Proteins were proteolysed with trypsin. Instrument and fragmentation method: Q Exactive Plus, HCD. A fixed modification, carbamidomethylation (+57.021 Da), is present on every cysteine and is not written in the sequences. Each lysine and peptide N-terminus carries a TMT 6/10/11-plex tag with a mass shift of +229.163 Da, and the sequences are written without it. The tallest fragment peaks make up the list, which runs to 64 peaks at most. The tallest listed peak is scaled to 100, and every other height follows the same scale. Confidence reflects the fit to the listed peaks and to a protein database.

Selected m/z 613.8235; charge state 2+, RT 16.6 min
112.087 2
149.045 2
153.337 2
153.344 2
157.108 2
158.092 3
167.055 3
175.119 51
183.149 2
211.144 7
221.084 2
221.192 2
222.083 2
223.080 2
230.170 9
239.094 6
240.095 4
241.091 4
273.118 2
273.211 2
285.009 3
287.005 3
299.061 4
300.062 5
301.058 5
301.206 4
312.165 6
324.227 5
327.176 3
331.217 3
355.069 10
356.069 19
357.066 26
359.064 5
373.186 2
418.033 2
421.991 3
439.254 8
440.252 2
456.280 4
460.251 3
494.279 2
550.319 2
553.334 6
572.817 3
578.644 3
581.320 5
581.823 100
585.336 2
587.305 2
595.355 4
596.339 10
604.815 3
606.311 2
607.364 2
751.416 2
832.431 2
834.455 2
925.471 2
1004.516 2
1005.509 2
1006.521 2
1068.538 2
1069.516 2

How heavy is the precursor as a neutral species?
In daltons, 1225.632, from (m/z − 1.00728) × 2.

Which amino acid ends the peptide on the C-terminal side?
Arginine [R].

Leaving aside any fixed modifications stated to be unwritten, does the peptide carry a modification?
Yes. Mods: oxidation on M6.

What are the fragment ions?
- 112.087: imm. R-NH3
- 157.108: y1-H2O
- 158.092: y1-NH3
- 175.119: y1
- 230.170: whole tag
- 312.165: y3-NH3
- 331.217: b1
- 494.279: b2
- 581.823: p-CH4SO(2+)
- 604.815: p-H2O(2+)
- 607.364: b3
- 751.416: b5
- 832.431: y8-CH4SO
- 834.455: b6-CH4SO

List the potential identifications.
TYIGSM(+15.99)PGR
Assignment confidence: 99%